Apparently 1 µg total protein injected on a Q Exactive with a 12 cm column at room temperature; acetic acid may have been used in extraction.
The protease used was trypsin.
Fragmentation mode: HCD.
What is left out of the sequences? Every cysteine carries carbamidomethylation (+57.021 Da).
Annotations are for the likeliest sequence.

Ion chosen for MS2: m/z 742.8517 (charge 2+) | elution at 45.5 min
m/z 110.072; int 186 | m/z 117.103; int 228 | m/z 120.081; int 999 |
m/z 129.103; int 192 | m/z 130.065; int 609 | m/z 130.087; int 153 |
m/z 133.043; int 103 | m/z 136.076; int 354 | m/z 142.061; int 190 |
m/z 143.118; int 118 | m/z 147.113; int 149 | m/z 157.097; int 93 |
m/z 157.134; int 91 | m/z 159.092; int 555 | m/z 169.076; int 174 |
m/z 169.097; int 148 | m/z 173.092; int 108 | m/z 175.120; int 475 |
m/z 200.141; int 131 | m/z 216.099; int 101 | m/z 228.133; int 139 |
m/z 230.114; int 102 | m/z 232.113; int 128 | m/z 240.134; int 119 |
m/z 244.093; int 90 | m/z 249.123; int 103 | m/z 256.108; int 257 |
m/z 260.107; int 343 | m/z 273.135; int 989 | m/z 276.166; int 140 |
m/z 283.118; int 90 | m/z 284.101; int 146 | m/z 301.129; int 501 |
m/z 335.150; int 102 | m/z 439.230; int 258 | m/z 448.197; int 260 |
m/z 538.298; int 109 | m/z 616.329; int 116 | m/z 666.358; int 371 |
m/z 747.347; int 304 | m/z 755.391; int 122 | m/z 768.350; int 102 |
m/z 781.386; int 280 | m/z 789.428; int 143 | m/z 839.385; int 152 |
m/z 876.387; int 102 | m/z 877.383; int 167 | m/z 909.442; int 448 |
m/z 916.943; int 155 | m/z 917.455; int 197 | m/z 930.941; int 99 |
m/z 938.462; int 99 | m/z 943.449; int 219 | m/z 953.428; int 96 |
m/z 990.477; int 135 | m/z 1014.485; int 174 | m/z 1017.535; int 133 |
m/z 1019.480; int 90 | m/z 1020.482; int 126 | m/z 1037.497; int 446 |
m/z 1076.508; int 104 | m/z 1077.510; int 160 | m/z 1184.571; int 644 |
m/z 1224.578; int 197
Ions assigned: y_1 = 175.120, y_2 = 276.166, y_3 = 439.230, y_4 = 538.298, y_5 = 666.358, y_6 = 781.386, y_7 = 909.442, y_8 = 1037.497, y_9 = 1184.571, b_2 = 301.129, b_3 = 448.197, y_8-H2O = 1019.480, y_8-NH3 = 1020.482, b_2-H2O = 283.118, b_2-NH3 = 284.101, a_2 = 273.135, int. QV-CO = 200.141, int. QD-CO = 216.099, int. QV = 228.133, int. QD = 244.093, immonium F = 120.081, immonium Y = 136.076, immonium W = 159.092
Proposed sequence: NWFQQDQVYTR
Estimated confidence: 99%
Lower-ranked matches: none in contention
Theoretical neutral mass: 1483.6844 Da | Precursor mass error: +3.0 ppm | Neutral mass: 1483.689 Da